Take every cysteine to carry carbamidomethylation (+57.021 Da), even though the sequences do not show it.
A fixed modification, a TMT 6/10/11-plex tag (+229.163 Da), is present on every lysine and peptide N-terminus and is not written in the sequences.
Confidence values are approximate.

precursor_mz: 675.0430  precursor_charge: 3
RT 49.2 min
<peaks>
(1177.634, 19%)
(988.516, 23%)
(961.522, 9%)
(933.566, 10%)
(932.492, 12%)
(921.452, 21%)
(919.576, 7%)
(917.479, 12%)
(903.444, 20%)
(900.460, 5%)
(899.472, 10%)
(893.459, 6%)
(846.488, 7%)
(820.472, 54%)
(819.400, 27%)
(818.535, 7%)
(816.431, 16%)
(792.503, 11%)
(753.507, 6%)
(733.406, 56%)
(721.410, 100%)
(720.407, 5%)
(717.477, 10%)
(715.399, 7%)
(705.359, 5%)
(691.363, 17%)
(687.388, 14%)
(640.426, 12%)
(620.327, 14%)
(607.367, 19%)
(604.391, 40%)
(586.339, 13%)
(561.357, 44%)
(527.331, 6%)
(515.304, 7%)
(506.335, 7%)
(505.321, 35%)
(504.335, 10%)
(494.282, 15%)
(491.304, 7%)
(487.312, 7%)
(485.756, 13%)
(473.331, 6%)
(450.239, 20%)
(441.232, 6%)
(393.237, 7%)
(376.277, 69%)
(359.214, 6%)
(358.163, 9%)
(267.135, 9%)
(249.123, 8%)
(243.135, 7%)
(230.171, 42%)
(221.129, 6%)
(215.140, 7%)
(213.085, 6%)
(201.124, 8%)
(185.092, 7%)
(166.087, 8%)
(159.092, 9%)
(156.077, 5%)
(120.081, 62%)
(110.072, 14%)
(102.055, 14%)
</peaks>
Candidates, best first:
1) YTLNVLEDLGDGQK (secure)
Mods: only the fixed ones | Formula: C84[13C]8H149N19[15N]2O29 | Calculated mass: 2022.1039 Da | Explained intensity: 47% | Bond coverage: 12 of 13 | From protein: Plastin-3 (PLS3, P13797) | Protein positions: 505-518 | Order not shown by the fragments: G10-D11
Annotated peaks: 102.055 imm E, 215.140 int(TL), 230.171 intact tag, 243.135 int(LE), 358.163 int(LED), 376.277 y1+, 393.237 b1+, 487.312 y2-NH3+, 494.282 b2+, 504.335 y2+, 561.357 y3+, 607.367 b3+, 715.399 y5-H2O+, 721.410 b4+, 733.406 y5+, 820.472 b5+, 846.488 y6+, 933.566 b6+, 961.522 y7+, 1177.634 b8+
Likely interfering peptide: VGEATETALTTLVEK [z=3] - 505.321 y2+, 515.304 b3+, 586.339 b4+, 604.391 y3+, 687.388 b5+, 717.477 y4+, 816.431 b6+, 917.479 b7+, 988.516 b8+

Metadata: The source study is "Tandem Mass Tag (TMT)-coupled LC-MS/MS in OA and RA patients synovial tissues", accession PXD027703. Organism: Homo sapiens. Sample conditions: run type: fraction series; material: synovial tissue; mixed groups: rheumatoid arthritis pools and osteoarthritis pools; extract: high pH reversed-phase peptide fraction. Digestion protease: trypsin. The spectra come from Q Exactive, and fragmentation was by HCD.